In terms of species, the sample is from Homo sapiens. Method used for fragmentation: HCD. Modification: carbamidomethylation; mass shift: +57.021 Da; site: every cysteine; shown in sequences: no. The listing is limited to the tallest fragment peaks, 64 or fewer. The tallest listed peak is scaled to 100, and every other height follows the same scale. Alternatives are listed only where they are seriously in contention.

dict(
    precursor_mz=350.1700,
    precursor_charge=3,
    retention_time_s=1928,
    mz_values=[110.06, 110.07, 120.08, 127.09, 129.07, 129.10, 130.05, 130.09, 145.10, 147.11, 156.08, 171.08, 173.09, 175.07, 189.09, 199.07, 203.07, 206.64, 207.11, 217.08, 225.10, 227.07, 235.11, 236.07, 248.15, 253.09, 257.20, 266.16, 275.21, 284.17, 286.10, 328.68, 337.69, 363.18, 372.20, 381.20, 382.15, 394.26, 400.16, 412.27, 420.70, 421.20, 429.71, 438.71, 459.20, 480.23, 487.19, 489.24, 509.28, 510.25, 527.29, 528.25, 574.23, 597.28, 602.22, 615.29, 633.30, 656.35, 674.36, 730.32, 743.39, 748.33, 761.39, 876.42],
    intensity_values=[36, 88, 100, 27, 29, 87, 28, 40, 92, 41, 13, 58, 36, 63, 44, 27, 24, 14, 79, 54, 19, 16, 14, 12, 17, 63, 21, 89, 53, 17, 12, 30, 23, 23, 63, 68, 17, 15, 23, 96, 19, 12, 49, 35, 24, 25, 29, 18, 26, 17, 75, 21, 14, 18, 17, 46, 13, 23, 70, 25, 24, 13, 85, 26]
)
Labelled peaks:
immonium F 120.08
y3 412.27
a2 145.10
int HK 266.16
immonium H 110.07
y1-H2O 129.10
y6 761.39
int SF-CO 207.11
y4 527.29
y5 674.36
y6²⁺ 381.20
int DS-CO 175.07
y6-H2O²⁺ 372.20
int DH 253.09
int TD 217.08
y2 275.21
y7-H2O²⁺ 429.71
int TD-CO 189.09
y1 147.11
y1-NH3 130.09
b2 173.09
y7²⁺ 438.71
y5-H2O²⁺ 328.68
int SFDH 487.19
int TD-H2O 199.07
y4-H2O 509.28
y7 876.42
y8-H2O²⁺ 480.23
int DS 203.07
y6-H2O 743.39
y5-H2O 656.35
y5²⁺ 337.69
int FDH 400.16
y2-H2O 257.20
int DH-CO 225.10
y8²⁺ 489.24
y3-H2O 394.26
y3²⁺ 206.64
int SF 235.11
Peptide: ATDSFDHKK
Confidence: 0.90
Mods: none
Precursor mass error: -9.9 ppm
Cleavages seen: 8 of 8
Protein: Parvalbumin alpha (PVALB, P20472)
Protein's organism: Homo sapiens
Residues the ladder does not order: none